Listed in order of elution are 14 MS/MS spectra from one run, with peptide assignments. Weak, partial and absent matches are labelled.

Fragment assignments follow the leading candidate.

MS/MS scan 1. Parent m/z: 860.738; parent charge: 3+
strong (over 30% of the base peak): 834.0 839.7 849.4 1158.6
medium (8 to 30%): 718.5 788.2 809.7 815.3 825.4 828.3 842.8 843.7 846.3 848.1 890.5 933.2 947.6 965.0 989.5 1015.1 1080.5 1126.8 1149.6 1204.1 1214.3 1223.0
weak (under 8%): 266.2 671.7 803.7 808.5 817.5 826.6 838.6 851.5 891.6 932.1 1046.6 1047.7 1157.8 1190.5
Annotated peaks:
| m/z | ion |
|---|---|
| 718.5 | y6 |
| 890.5 | y7 +D(+57.02) |
| 947.6 | y8 +G |
| 1046.6 | y9 +V |
| 834.0 | y14^2 |
| 965.0 | y17^2 +GM(+15.99)G |
| 1080.5 | y19^2 +MV |
| 815.3 | y22^3 +QGV |
| 266.2 | b2 +HQ |
| 817.5 | b15^2 |
| 846.3 | b16^2 +G |
| 932.1 | b17^2 +D(+57.02) |
| 825.4 | y14-H2O^2 |
| 838.6 | b8-H2O |
| 808.5 | b15-H2O^2 |
| 891.6 | y7 isotope |
Assignment: HQGVMVGM(+15.99)GQKDSYVGD(+57.02)EAQSKR
How sure: very low, 15%
Alternative assignments: HQGVMVGM(+15.99)GQK(+57.02)DSYVGDEAQSKR [very low, 15%]; anything else [moderate, 70%]
Precursor neutral mass: 2579.192 Da

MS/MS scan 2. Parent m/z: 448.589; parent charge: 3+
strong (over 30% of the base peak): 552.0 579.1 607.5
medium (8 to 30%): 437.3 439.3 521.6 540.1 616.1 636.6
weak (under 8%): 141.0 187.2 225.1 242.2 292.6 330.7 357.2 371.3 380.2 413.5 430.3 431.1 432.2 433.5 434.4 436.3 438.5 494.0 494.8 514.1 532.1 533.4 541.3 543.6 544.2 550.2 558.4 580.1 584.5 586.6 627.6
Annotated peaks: no ion series assigned
Assignment: no peptide assigned
Precursor neutral mass: 1342.745 Da

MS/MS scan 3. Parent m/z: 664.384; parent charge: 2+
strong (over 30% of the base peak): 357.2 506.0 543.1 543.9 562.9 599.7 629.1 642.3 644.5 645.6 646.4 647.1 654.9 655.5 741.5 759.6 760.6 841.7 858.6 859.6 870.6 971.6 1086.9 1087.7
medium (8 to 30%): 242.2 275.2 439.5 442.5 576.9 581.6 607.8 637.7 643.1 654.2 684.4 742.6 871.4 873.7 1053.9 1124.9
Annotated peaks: no ion series assigned
Assignment: unknown
Precursor neutral mass: 1326.753 Da

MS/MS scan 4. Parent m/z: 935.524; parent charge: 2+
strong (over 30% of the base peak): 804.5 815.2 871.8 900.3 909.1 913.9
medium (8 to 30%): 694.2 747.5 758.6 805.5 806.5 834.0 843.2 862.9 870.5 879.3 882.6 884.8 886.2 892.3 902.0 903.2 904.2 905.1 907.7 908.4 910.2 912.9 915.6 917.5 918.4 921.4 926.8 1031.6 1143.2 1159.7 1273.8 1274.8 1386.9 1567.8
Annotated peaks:
| m/z | ion |
|---|---|
| 747.5 | y6 |
| 1031.6 | y8 +VK(+57.02) |
| 1159.7 | y9 +Q |
| 1273.8 | y10 +N |
| 1386.9 | y11 +L |
| 694.2 | y11^2 |
| 758.6 | y12^2 +E |
| 815.2 | y13^2 +L |
| 879.3 | y14^2 +Q |
| 1567.8 | b13 |
| 915.6 | y7-NH3 |
| 921.4 | b8-NH3 |
| 926.8 | p-H2O^2 |
| 1274.8 | y10 isotope |
Assignment: IQLELNQVK(+57.02)SEIDRK
How sure: low, 40%
Alternative assignments: IQLELNQVKSE(+57.02)IDRK [very low, 20%]; IQLELNQVKSEID(+57.02)RK [very low, 15%]; anything else [very low, 25%]
Precursor neutral mass: 1869.033 Da

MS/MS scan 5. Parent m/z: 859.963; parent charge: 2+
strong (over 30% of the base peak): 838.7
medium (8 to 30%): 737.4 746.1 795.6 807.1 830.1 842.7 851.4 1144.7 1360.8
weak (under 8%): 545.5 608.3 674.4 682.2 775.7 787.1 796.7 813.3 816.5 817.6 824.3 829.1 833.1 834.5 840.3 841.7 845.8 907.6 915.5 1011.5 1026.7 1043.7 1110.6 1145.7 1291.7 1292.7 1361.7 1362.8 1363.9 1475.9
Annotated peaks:
| m/z | ion |
|---|---|
| 545.5 | y4 |
| 674.4 | y5 +E |
| 1043.7 | y8 +QQI |
| 1144.7 | y9 +T |
| 1291.7 | y10 +F |
| 746.1 | y12^2 +QA |
| 1145.7 | y9 isotope |
| 1292.7 | y10 isotope |
Assignment: (+43.01)-GKQAFTQQIEELKR
How sure: moderate, 75%
Alternative assignments: GK(+43.01)QAFTQQIEELKR [very low, 10%]; anything else [very low, 15%]
Precursor neutral mass: 1717.911 Da

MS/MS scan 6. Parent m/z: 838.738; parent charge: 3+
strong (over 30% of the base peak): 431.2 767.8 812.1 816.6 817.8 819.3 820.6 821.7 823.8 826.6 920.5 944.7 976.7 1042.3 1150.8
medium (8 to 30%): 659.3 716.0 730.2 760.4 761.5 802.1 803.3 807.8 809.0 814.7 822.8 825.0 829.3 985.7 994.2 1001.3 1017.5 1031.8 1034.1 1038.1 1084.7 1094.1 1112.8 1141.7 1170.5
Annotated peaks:
| m/z | ion |
|---|---|
| 431.2 | y4 |
| 659.3 | y6 +DI |
| 819.3 | y7 +C(+57.02) |
| 920.5 | y8 +T |
| 802.1 | y14^2 |
| 944.7 | y16^2 +ER |
| 1001.3 | y17^2 +L |
| 716.0 | b13^2 |
| 985.7 | b17^2 |
| 1042.3 | b18^2 +I |
| 1170.5 | b21^2 +GQA |
| 1084.7 | y19-H2O^2 |
Assignment: LTINALERTDSDTYTC(+57.02)DIGQAR with an M+1 precursor
How sure: low, 50%
Alternative assignments: LTIN(+0.98)ALERTDSDTYTC(+57.02)DIGQAR [low, 40%]
Precursor neutral mass: 2513.192 Da (M+1 peak)

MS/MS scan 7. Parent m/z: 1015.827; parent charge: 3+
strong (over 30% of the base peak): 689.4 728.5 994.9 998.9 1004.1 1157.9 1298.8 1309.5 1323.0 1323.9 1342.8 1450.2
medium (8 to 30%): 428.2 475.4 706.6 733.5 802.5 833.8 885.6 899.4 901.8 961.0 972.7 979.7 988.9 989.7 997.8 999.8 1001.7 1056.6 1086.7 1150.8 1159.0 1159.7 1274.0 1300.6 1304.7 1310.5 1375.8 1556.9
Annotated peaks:
| m/z | ion |
|---|---|
| 728.5 | y7 |
| 1056.6 | y11 |
| 1304.7 | y13 +M(+15.99)T |
| 1375.8 | y14 +A |
| 998.9 | y19^2 |
| 1159.7 | b21^2 |
| 1274.0 | b23^2 +ND |
| 1450.2 | b27^2 |
| 1150.8 | b21-H2O^2 |
| 1300.6 | b24-H2O^2 or y24-H2O^2 |
| 1309.5 | y24^2 or b24^2 |
Assignment: SKIVEYLQ(+0.98)SYDEITAM(+15.99)TGDGVNDAPALK
How sure: low, 55%
Alternative assignments: SKIVEYLQSYDEITAM(+15.99)TGDGVNDAPALK with an M+1 precursor [very low, 15%]; anything else [very low, 30%]
Precursor neutral mass: 3044.459 Da

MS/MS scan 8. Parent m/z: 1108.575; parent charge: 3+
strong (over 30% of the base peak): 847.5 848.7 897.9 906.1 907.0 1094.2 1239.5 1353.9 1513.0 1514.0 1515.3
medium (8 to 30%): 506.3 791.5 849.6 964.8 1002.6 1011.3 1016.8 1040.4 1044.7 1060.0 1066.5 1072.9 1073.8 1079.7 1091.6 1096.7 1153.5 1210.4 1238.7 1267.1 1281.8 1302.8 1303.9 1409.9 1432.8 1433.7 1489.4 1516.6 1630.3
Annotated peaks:
| m/z | ion |
|---|---|
| 791.5 | y7 |
| 1239.5 | y22^2 |
| 1409.9 | y25^2 +LID |
| 506.3 | b4 |
| 847.5 | b7 +LID |
| 906.1 | b15^2 |
| 1096.7 | b19^2 |
| 1153.5 | b20^2 +I |
| 1267.1 | b22^2 +N(+0.98)L |
| 1302.8 | b23^2 +A |
| 1432.8 | b25^2 +ME |
| 1489.4 | b26^2 +I |
| 1060.0 | b28^3 +AE |
| 1079.7 | b9-H2O |
Assignment: HRPDLIDYSKLNKDDPIGNIN(+0.98)LAMEIAEK
How sure: very low, 35%
Alternative assignments: HRPDLIDYSKLNKDDPIGN(+0.98)INLAMEIAEK [very low, 25%]; HRPDLIDYSKLN(+0.98)KDDPIGNINLAMEIAEK [very low, 10%]; HRPDLIDYSKLNKDDPIGNINLAMEIAEK with an M+1 precursor [very low, 10%]; anything else [very low, 20%]
Precursor neutral mass: 3322.703 Da

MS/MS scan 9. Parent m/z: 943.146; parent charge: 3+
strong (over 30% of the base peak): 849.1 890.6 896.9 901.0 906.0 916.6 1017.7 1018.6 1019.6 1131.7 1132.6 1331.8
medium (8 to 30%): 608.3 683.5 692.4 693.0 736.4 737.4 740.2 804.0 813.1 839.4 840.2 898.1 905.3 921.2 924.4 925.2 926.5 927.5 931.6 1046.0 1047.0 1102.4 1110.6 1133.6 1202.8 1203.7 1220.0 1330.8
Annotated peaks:
| m/z | ion |
|---|---|
| 608.3 | y6 |
| 737.4 | y7 +E |
| 1132.6 | y11 |
| 1203.7 | y12 +A |
| 1331.8 | y13 +Q |
| 901.0 | y17^2 |
| 692.4 | b13^2 |
| 813.1 | b15^2 +IQ |
| 1046.0 | b20^2 |
| 1110.6 | b21^2 +E |
| 1220.0 | b23^2 +AF |
| 683.5 | b13-H2O^2 |
| 804.0 | b15-H2O^2 |
| 1133.6 | y11 isotope |
Assignment: DQTPGKGTLEDQIIQANPALEAFGN(+0.98)AK
How sure: low, 60%
Alternative assignments: DQTPGKGTLEDQIIQANPALEAFGNAK with an M+1 precursor [very low, 10%]; DQTPGKGTLEDQIIQAN(+0.98)PALEAFGNAK [very low, 5%]; anything else [very low, 25%]
Precursor neutral mass: 2826.416 Da

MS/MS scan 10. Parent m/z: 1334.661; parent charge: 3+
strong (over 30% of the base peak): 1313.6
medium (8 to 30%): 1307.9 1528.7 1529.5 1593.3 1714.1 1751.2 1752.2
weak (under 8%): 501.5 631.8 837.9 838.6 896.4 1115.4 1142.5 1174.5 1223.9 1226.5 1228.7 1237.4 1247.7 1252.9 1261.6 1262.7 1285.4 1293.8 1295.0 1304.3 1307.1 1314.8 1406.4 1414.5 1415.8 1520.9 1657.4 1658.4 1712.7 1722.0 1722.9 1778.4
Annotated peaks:
| m/z | ion |
|---|---|
| 501.5 | y4 |
| 1261.6 | y10 |
| 838.6 | y14^2 |
| 1529.5 | y26^2 |
| 1593.3 | y27^2 +K |
| 1722.0 | y29^2 +QE |
| 1778.4 | y30^2 +L |
| 1223.9 | y31^3 +L |
| 1252.9 | y32^3 +S |
| 1174.5 | b10 |
| 1415.8 | b12 +LQ |
| 1528.7 | b13 +L |
| 1313.6 | b23^2 |
| 1751.2 | b30^2 |
| 1228.7 | y21-H2O^2 |
| 1262.7 | y10 isotope |
Assignment: M(+15.99)VSLLQEKNDLQLQVQAEQDN(+0.98)LADAEERC(+57.02)DQLIK
How sure: very low, 10%
Alternative assignments: M(+15.99)VSLLQEKNDLQLQVQAEQ(+0.98)DNLADAEERC(+57.02)DQLIK [very low, 10%]; M(+15.99)VSLLQEKNDLQLQVQ(+0.98)AEQDNLADAEERC(+57.02)DQLIK [very low, 10%]; M(+15.99)VSLLQEKNDLQLQ(+0.98)VQAEQDNLADAEERC(+57.02)DQLIK [very low, 5%]; anything else [moderate, 65%]
Precursor neutral mass: 4000.961 Da

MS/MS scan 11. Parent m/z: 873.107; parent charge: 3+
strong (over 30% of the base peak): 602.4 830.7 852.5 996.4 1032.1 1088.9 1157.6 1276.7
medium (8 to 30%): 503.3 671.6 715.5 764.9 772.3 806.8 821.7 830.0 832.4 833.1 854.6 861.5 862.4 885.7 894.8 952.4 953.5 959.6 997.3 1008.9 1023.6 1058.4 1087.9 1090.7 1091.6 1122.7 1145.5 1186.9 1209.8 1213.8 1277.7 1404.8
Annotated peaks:
| m/z | ion |
|---|---|
| 503.3 | y4 |
| 602.4 | y5 +V |
| 715.5 | y6 +I |
| 830.7 | y7 +D |
| 959.6 | y8 +E |
| 1090.7 | y9 +M |
| 1276.7 | y11 +GE |
| 1404.8 | y12 +Q |
| 885.7 | b7 |
| 1213.8 | b10 +SQI |
| 671.6 | b11^2 +Q |
| 764.9 | b13^2 +GE |
| 830.0 | b14^2 +M |
| 894.8 | b15^2 +E |
| 952.4 | b16^2 +D |
| 1008.9 | b17^2 +I |
| 1058.4 | b18^2 +V |
| 1186.9 | b20^2 +QE |
| 1091.6 | y9 isotope |
| 1277.7 | y11 isotope |
Assignment: (+57.02)-KKLETDISQIQGEMEDIVQEAR
How sure: very low, 30%
Alternative assignments: KK(+57.02)LETDISQIQGEMEDIVQEAR [very low, 15%]; K(+57.02)KLETDISQIQGEMEDIVQEAR [very low, 15%]; KKLE(+57.02)TDISQIQGEMEDIVQEAR [very low, 5%]; anything else [very low, 35%]
Precursor neutral mass: 2616.299 Da

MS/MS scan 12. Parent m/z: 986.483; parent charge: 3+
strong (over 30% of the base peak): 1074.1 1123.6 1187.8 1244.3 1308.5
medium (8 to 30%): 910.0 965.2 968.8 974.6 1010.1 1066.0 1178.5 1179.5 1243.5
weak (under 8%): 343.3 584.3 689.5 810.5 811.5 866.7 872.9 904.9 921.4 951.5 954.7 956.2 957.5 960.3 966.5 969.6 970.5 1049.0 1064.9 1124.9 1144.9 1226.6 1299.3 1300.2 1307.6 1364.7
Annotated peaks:
| m/z | ion |
|---|---|
| 689.5 | y11^2 |
| 910.0 | y16^2 |
| 974.6 | y17^2 +E |
| 1010.1 | y18^2 +A |
| 1074.1 | y19^2 +Q |
| 1123.6 | y20^2 +V |
| 1187.8 | y21^2 +Q |
| 1244.3 | y22^2 +L |
| 1308.5 | y23^2 +Q |
| 1364.7 | y24^2 +L |
| 343.3 | b3 +NDL |
| 584.3 | b5 +QL |
| 811.5 | b7 +QV |
| 1064.9 | y19-H2O^2 |
| 1178.5 | y21-H2O^2 |
| 921.4 | b8-H2O |
Assignment: NDLQLQVQAEAEGLADAEERC(+57.02)DQ(+0.98)LIK
How sure: moderate, 75%
Alternative assignments: anything else [very low, 25%]
Precursor neutral mass: 2956.427 Da

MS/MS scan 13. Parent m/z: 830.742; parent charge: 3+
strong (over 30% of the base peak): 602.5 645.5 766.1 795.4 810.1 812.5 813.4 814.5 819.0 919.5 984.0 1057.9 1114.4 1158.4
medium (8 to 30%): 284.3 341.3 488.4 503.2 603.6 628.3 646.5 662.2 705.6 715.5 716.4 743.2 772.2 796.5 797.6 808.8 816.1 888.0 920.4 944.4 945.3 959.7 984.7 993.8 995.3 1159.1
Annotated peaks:
| m/z | ion |
|---|---|
| 503.2 | y4 |
| 602.5 | y5 +V |
| 715.5 | y6 +I |
| 959.7 | y8 +ED |
| 645.5 | b5 |
| 945.3 | b16^2 |
| 1158.4 | b20^2 |
| 1114.4 | b19-H2O^2 |
| 603.6 | y5 isotope |
| 646.5 | b5 isotope |
Assignment: K(+58.01)LETDISQIQGEMEDIVQEAR
How sure: very low, 35%
Alternative assignments: anything else [moderate, 65%]
Precursor neutral mass: 2489.204 Da

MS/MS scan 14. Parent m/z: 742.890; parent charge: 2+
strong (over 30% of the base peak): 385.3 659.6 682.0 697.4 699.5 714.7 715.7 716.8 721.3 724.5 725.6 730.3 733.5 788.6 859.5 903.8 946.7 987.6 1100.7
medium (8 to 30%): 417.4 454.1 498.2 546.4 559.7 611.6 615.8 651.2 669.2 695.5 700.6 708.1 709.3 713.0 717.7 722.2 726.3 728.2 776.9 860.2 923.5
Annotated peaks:
| m/z | ion |
|---|---|
| 417.4 | y3 +ELR |
| 546.4 | y4 +E |
| 659.6 | y5 +L |
| 788.6 | y6 +E |
| 859.5 | y7 +A |
| 987.6 | y8 +Q |
| 1100.7 | y9 +L |
| 385.3 | b3 +(+43.01)-NNL |
| 498.2 | b4 +L |
| 697.4 | b6 +QA |
Assignment: (+43.01)-NNLLQAELEELR
How sure: moderate, 80%
Alternative assignments: anything else [very low, 20%]
Precursor neutral mass: 1483.765 Da

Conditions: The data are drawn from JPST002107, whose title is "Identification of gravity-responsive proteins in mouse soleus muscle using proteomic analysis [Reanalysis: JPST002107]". The sample analysed here came from Mus musculus. Digest: trypsin. Spectra were recorded on LTQ Orbitrap Elite using CID fragmentation. Fragment masses are of low resolution, good to about 0.5 m/z.